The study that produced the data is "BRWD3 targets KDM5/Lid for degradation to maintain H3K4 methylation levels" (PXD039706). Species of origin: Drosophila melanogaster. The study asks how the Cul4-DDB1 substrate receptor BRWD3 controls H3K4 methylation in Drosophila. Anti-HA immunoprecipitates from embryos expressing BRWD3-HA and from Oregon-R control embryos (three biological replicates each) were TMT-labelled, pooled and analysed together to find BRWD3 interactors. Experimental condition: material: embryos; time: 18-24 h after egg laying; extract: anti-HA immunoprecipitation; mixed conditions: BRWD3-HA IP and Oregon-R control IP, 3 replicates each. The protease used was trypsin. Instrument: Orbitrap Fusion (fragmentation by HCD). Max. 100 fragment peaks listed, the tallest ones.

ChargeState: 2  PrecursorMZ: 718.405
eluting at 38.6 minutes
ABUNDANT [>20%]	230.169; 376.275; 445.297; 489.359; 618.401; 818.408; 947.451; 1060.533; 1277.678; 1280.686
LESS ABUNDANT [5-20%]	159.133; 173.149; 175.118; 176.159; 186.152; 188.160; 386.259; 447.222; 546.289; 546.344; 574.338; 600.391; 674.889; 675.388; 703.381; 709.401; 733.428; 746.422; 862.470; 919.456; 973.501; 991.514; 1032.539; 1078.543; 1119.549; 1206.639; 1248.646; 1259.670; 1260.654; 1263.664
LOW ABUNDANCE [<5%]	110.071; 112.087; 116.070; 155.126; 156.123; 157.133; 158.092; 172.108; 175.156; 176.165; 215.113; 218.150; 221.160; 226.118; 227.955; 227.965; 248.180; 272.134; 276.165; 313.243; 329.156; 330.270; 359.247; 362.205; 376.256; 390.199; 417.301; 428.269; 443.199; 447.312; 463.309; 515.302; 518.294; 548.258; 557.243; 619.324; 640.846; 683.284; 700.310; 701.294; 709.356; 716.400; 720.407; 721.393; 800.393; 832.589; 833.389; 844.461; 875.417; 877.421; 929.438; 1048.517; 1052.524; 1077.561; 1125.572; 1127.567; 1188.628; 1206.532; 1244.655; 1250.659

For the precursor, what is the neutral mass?
The calculation (m/z − 1.00728) × 2 returns 1434.795 Da.

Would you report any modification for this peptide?
Modified: yes (a TMT 6/10/11-plex tag on K2 and a TMT 6/10/11-plex tag on K8).

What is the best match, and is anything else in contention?
SK[TMT6plex]EEDELK[TMT6plex]
Est. probability: 0.99

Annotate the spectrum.
230.169 = whole tag, 359.247 = y1-NH3, 376.275 = y1, 417.301 = a2, 428.269 = b2-NH3, 445.297 = b2, 489.359 = y2, 546.344 = a3, 574.338 = b3, 600.391 = y3-H2O, 618.401 = y3, 674.889 = y7^2, 675.388 = a4, 703.381 = b4, 709.401 = p-H2O^2, 716.400 = y4-NH3, 733.428 = y4, 800.393 = b5-H2O, 818.408 = b5, 844.461 = y5-H2O, 862.470 = y5, 919.456 = a6, 929.438 = b6-H2O, 947.451 = b6, 973.501 = y6-H2O, 991.514 = y6, 1032.539 = a7, 1060.533 = b7